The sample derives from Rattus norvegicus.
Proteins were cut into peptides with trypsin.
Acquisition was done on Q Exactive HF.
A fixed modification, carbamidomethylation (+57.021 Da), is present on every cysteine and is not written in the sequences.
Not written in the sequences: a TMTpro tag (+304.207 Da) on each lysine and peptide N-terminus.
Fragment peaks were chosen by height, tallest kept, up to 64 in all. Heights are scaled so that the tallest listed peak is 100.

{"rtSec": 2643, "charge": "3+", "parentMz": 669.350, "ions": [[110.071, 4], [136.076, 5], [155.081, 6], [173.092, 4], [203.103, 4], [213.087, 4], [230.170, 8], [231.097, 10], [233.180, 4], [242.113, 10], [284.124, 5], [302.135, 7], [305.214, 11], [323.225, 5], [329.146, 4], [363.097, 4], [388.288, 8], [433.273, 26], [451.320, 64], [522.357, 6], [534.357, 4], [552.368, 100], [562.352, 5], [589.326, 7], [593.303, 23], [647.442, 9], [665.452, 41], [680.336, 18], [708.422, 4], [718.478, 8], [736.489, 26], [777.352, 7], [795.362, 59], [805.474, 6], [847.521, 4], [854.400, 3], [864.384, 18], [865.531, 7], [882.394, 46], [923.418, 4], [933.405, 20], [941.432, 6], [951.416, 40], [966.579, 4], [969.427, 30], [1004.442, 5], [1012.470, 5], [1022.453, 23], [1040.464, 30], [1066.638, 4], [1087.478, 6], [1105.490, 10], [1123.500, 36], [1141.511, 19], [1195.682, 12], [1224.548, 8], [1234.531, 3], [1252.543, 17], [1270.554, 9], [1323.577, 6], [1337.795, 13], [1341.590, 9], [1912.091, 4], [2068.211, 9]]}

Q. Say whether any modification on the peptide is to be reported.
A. The answer is no.

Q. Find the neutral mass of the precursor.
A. 2005.028 Da, calculated as (m/z − 1.00728) × 3.

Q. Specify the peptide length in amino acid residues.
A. The peptide is 13 residues long.

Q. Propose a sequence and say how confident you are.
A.
* QCSDSSATEALTK (confidence 99%)

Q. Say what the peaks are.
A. internal AT-H2O (155.081) | internal AT (173.092) | internal TE-CO (203.103) | internal TE-H2O (213.087) | internal TE (231.097) | internal ATE-H2O (284.124) | internal ATE (302.135) | intact tag (305.214) | internal CSD (363.097) | b1 (433.273) | y1 (451.320) | y2-H2O (534.357) | y2 (552.368) | b2 (593.303) | y3-H2O (647.442) | y3 (665.452) | b3 (680.336) | y4-H2O (718.478) | y4 (736.489) | b4-H2O (777.352) | b4 (795.362) | y5-H2O (847.521) | a5 (854.400) | b5-H2O (864.384) | y5 (865.531) | b5 (882.394) | a6 (941.432) | b6-H2O (951.416) | y6 (966.579) | b6 (969.427) | a7 (1012.470) | b7-H2O (1022.453) | b7 (1040.464) | b8-H2O (1123.500) | b8 (1141.511) | b9-H2O (1252.543) | b9 (1270.554) | b10-H2O (1323.577) | b10 (1341.590)

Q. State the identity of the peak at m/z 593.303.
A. m/z 593.303 corresponds to b2, i.e. the first 2 residues (QC), charge 1+.

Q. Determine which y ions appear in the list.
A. y1, y2, y3, y4, y5 and y6.

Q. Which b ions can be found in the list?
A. b1, b2, b3, b4, b5, b6, b7, b8, b9 and b10.